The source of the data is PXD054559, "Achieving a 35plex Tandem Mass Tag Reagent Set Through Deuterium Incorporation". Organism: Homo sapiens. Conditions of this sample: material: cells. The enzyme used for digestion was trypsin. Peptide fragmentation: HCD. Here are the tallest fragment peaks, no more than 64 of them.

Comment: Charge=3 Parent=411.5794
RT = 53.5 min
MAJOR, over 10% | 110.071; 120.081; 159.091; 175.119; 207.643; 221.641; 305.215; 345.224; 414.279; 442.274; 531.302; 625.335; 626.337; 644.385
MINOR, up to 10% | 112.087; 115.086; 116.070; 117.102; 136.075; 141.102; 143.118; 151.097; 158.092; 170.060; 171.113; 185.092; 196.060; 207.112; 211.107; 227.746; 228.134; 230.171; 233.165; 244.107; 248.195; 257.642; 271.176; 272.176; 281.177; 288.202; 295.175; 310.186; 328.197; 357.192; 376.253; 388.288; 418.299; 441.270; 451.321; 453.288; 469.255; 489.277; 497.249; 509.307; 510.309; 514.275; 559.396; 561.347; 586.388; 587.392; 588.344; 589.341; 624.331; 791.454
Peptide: [+304.2071]-HFLWGLR
Confidence: 99%
Modified residues: a TMTpro tag on the N-terminus | Calculated mass: 1231.7151 Da | Precursor mass error: +1.1 ppm | Intensity explained: 72% | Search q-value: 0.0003 | Protein match: Ras-associating and dilute domain-containing protein (RADIL, Q96JH8) | Position in protein: 805-811 | Order not shown by the fragments: none
Peak assignments:
ion	m/z
y1	175.119
y2	288.202
y3	345.224
y4	531.302
y5	644.385
y6	791.454
b1	442.274
b1++	221.641
b2	589.341
b2++	295.175
y1-NH3	158.092
y2-NH3	271.176
y3-NH3	328.197
y4-NH3	514.275
y4-NH3++	257.642
a1	414.279
a2	561.347
internal GL-CO	143.118
internal GL	171.113
internal WG	244.107
internal LWG	357.192
immonium H	110.071
immonium R-NH3	112.087
immonium F	120.081
immonium W	159.091
whole tag	305.215